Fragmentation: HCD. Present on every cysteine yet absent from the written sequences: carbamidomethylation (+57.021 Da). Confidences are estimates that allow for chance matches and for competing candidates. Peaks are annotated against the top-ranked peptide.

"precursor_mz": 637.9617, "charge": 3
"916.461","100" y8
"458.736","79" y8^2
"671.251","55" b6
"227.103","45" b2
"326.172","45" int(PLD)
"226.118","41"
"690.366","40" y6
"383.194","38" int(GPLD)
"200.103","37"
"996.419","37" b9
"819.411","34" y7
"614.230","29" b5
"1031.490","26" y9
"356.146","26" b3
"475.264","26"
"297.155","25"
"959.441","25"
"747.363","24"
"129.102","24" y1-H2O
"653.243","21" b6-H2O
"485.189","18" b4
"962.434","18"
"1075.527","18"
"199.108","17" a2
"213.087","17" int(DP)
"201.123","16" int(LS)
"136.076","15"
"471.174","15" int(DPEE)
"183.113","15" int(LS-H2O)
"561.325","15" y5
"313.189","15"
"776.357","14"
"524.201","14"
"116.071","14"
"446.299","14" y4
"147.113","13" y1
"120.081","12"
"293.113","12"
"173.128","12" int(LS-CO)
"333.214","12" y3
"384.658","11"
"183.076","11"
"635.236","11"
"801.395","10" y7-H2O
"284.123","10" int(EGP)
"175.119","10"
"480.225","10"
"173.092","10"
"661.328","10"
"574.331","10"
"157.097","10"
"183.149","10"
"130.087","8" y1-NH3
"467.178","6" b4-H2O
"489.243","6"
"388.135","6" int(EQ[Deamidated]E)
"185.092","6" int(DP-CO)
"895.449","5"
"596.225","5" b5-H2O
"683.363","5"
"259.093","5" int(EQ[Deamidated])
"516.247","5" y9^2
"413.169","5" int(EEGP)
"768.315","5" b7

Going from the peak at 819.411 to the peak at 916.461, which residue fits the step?
The interval measures 97.050 and matches proline (P), residue mass 97.053.

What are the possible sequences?
PEQ[Deamidated]EEGPLDPEEDLSVK
Confidence in the match: 99%

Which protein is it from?
Protocadherin-12 (PCDH12, Q9NPG4), residues 1012 to 1028.

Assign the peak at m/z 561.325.
The ion y5 accounts for m/z 561.325: the last 5 residues (DLSVK), charge 1+.